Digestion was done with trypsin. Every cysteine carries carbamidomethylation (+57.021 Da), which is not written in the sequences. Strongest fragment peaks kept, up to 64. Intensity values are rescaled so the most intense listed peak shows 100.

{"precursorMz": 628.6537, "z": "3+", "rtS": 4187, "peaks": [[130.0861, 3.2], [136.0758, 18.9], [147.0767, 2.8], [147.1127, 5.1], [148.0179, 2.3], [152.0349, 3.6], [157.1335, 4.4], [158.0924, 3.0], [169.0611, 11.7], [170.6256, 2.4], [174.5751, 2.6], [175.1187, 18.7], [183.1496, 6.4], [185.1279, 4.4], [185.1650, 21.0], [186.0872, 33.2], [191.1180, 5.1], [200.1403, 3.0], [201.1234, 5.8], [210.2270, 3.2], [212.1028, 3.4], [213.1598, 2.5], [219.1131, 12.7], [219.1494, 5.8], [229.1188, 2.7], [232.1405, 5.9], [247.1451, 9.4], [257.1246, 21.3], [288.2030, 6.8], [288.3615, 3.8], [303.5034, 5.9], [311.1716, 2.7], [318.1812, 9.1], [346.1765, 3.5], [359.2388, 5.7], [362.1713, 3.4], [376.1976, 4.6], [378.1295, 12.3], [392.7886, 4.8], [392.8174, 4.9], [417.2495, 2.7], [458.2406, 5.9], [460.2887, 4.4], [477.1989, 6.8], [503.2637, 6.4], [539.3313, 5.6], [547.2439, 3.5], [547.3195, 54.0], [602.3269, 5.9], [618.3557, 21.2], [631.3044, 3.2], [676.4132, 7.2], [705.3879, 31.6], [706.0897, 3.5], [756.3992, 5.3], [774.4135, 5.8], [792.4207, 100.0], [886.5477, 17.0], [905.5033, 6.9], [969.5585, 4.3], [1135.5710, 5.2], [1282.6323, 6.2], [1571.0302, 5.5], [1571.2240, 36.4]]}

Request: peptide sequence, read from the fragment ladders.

For precursor m/z 628.6537 and charge 3+: neutral mass 1882.939 Da.

Beginning at water plus a proton (19.018), read the y ions from the C-terminus:
y1 175.1187: +156.1009 = R
y2 288.2030: +113.0843 = L/I
y3 359.2388: +71.0358 = A
y4 460.2887: +101.0499 = T
y5 547.3195: +87.0308 = S
y6 618.3557: +71.0362 = A
y7 705.3879: +87.0322 = S
y8 792.4207: +87.0328 = S
y9 905.5033: +113.0826 = L/I
y? 1282.6323: +377.1290 = a stretch of undetermined residues
Interval from the last y ion to the full peptide (MH+): 601.31 = a stretch of undetermined residues

b series | from N-terminus | start H+ (1.007):
b2 186.0872: +185.0799 = a gap that fits A + N, or G + Q (order open)
b3 257.1246: +71.0374 = A
b5 503.2637: +246.1391 = a gap that fits F + V (order open)
b6 602.3269: +99.0632 = V

That gives [185.0799]A[246.1391]V[377.1290]LSSASTALR; these steps do not settle the rest. Leu and Ile weigh the same, so both are written L.

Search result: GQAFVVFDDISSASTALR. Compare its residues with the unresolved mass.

185.0799: GQ, 185.080 by calculation
246.1391: FV, 246.137 by calculation
377.1290: FDD, 377.122 by calculation
Its calculated mass is 1882.942 Da, and the precursor gives 1882.939.

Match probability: 99%
Interpreted peaks:
* 175.1187 = y(1)
* 288.2030 = y(2)
* 359.2388 = y(3)
* 460.2887 = y(4)
* 547.3195 = y(5)
* 618.3557 = y(6)
* 705.3879 = y(7)
* 792.4207 = y(8)
* 905.5033 = y(9)
* 1282.6323 = y(12)
* 186.0872 = b(2)
* 257.1246 = b(3)
* 503.2637 = b(5)
* 602.3269 = b(6)
* 774.4135 = y(8)-H2O
* 169.0611 = b(2)-NH3
* 158.0924 = a(2)
* 157.1335 = int. AL-CO
* 185.1279 = int. AL
* 191.1180 = int. AF-CO
* 201.1234 = int. IS
* 219.1131 = int. AF
* 219.1494 = int. FV-CO
* 229.1188 = int. DI
* 247.1451 = int. FV
* 318.1812 = int. AFV
* 362.1713 = int. VFD
* 378.1295 = int. FDD
* 417.2495 = int. AFVV
* 477.1989 = int. VFDD